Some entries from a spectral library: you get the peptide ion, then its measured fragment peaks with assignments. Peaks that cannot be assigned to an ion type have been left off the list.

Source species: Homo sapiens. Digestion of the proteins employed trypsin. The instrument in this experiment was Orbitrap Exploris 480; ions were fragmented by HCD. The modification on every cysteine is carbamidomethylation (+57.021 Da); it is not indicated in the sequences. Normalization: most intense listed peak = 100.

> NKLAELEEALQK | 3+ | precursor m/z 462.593
mz=129.102 | y=83 | id=y1-H2O
mz=130.086 | y=33 | id=y1-NH3
mz=147.113 | y=53 | id=y1
mz=257.161 | y=35 | id=y2-H2O
mz=258.144 | y=83 | id=y2-NH3
mz=275.171 | y=48 | id=y2
mz=314.171 | y=36 | id=int. LAE
mz=388.255 | y=35 | id=y3
mz=459.293 | y=55 | id=y4
mz=556.307 | y=100 | id=b5
mz=588.335 | y=86 | id=y5
mz=669.395 | y=46 | id=b6
mz=699.368 | y=36 | id=y6-H2O
mz=717.379 | y=78 | id=y6
ID confidence: near certain

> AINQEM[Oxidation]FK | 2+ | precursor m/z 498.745
mz=129.104 | y=9 | id=y1-H2O
mz=147.114 | y=6 | id=y1
mz=157.134 | y=100 | id=a2
mz=185.129 | y=26 | id=b2
mz=243.109 | y=7 | id=int. NQ
mz=294.183 | y=11 | id=y2
mz=372.155 | y=6 | id=int. NQE
mz=377.221 | y=6 | id=y3-CH4SO
mz=441.220 | y=6 | id=y3
mz=519.185 | y=7 | id=int. NQEM[Oxidation]
mz=570.258 | y=13 | id=y4
mz=634.321 | y=8 | id=y5-CH4SO
mz=698.316 | y=11 | id=y5
mz=748.364 | y=37 | id=y6-CH4SO
mz=795.331 | y=8 | id=y6-NH3
mz=812.360 | y=46 | id=y6
ID confidence: near certain

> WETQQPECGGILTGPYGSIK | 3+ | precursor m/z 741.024
mz=136.076 | y=19 | id=imm. Y
mz=147.113 | y=14 | id=y1
mz=159.092 | y=13 | id=imm. W
mz=199.109 | y=14 | id=int. PE-CO
mz=227.103 | y=15 | id=int. PE
mz=228.134 | y=27 | id=int. GGI
mz=230.114 | y=15 | id=int. TQ
mz=316.130 | y=17 | id=b2
mz=332.688 | y=13 | id=y6++
mz=358.173 | y=14 | id=int. TQQ
mz=404.250 | y=14 | id=y4
mz=545.236 | y=14 | id=b4
mz=614.260 | y=15 | id=int. PECGGI
mz=664.366 | y=24 | id=y6
mz=673.293 | y=32 | id=b5
mz=721.389 | y=70 | id=y7
mz=822.436 | y=100 | id=y8
mz=935.520 | y=62 | id=y9
mz=1162.655 | y=14 | id=y12
mz=1173.464 | y=19 | id=b10
ID confidence: near certain

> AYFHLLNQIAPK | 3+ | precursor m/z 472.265
mz=110.071 | y=37 | id=imm. H
mz=120.081 | y=23 | id=imm. F
mz=129.102 | y=21 | id=y1-H2O
mz=130.087 | y=13 | id=y1-NH3
mz=136.076 | y=100 | id=imm. Y
mz=147.113 | y=28 | id=y1
mz=169.098 | y=10 | id=int. AP
mz=207.113 | y=66 | id=a2
mz=223.156 | y=6 | id=int. HL-CO
mz=226.156 | y=13 | id=y2-H2O
mz=235.108 | y=10 | id=b2
mz=243.110 | y=8 | id=int. NQ
mz=244.165 | y=83 | id=y2
mz=251.152 | y=10 | id=int. HL
mz=257.141 | y=10 | id=int. FH-CO
mz=285.135 | y=35 | id=int. FH
mz=315.203 | y=38 | id=y3
mz=356.193 | y=5 | id=int. LNQ
mz=398.219 | y=18 | id=int. FHL
mz=428.287 | y=13 | id=y4
mz=448.199 | y=12 | id=int. YFH
mz=491.242 | y=6 | id=a4
mz=508.798 | y=7 | id=y9-NH3++
mz=517.310 | y=13 | id=y9++
mz=519.236 | y=15 | id=b4
mz=539.325 | y=5 | id=y5-NH3
mz=561.282 | y=7 | id=int. YFHL
mz=604.324 | y=6 | id=a5
mz=632.323 | y=14 | id=b5
mz=670.390 | y=10 | id=y6
mz=745.408 | y=9 | id=b6
mz=783.476 | y=8 | id=y7
mz=859.454 | y=6 | id=b7
mz=896.558 | y=12 | id=y8
ID confidence: near certain

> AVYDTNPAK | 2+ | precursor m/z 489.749
mz=129.102 | y=11 | id=y1-H2O
mz=130.086 | y=4 | id=y1-NH3
mz=136.076 | y=44 | id=imm. Y
mz=141.102 | y=5 | id=int. PA-CO
mz=143.118 | y=100 | id=a2
mz=147.113 | y=13 | id=y1
mz=169.097 | y=6 | id=int. PA
mz=171.113 | y=29 | id=b2
mz=216.098 | y=3 | id=int. TN
mz=218.150 | y=3 | id=y2
mz=235.144 | y=5 | id=int. VY-CO
mz=251.102 | y=3 | id=int. YD-CO
mz=263.139 | y=5 | id=int. VY
mz=279.096 | y=6 | id=int. YD
mz=297.191 | y=4 | id=y3-H2O
mz=315.203 | y=41 | id=y3
mz=412.218 | y=3 | id=y4-NH3
mz=429.243 | y=6 | id=y4
mz=494.186 | y=3 | id=int. YDTN
mz=530.294 | y=25 | id=y5
mz=627.305 | y=3 | id=y6-H2O
mz=645.324 | y=27 | id=y6
mz=808.383 | y=60 | id=y7
ID confidence: near certain